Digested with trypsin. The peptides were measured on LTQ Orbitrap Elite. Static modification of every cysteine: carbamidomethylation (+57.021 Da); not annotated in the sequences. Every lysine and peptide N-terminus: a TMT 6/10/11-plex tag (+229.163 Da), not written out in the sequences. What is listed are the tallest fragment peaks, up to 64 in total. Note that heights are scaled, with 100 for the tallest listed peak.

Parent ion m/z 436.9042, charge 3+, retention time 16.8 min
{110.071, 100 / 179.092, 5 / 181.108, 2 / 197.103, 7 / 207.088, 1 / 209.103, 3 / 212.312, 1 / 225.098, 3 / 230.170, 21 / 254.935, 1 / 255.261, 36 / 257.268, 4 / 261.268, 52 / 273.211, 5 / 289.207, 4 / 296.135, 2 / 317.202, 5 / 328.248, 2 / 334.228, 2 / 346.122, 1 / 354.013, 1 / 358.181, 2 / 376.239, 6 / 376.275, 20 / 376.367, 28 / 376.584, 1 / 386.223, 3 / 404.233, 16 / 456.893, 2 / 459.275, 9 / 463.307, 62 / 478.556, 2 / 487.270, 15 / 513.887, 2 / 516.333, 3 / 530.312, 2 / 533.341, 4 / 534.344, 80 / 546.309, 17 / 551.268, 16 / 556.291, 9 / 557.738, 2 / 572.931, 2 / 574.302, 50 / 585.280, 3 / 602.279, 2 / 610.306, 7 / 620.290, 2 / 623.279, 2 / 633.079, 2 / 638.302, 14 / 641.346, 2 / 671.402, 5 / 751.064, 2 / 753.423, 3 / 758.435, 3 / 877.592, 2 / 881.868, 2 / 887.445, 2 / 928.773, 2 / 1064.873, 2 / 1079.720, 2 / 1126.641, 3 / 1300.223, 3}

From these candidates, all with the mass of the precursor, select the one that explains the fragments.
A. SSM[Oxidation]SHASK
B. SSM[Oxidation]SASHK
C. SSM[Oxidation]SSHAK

Answer: A

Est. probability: 99%
Explained peaks: 110.071 is imm H, 534.344 is y3, 463.307 is y2, 574.302 is b4-CH4SO, 230.170 is tag ion, 376.275 is y1, 404.233 is b2, 551.268 is b3, 487.270 is b3-CH4SO, 638.302 is b4, 610.306 is a4, 197.103 is internal SH-CO, 376.239 is a2, 671.402 is y4, 317.202 is b1, 289.207 is a1, 516.333 is y3-H2O, 386.223 is b2-H2O, 209.103 is internal HA, 225.098 is internal SH, 758.435 is y5, 181.108 is internal HA-CO, 620.290 is b4-H2O, 296.135 is internal SHA, 207.088 is internal SH-H2O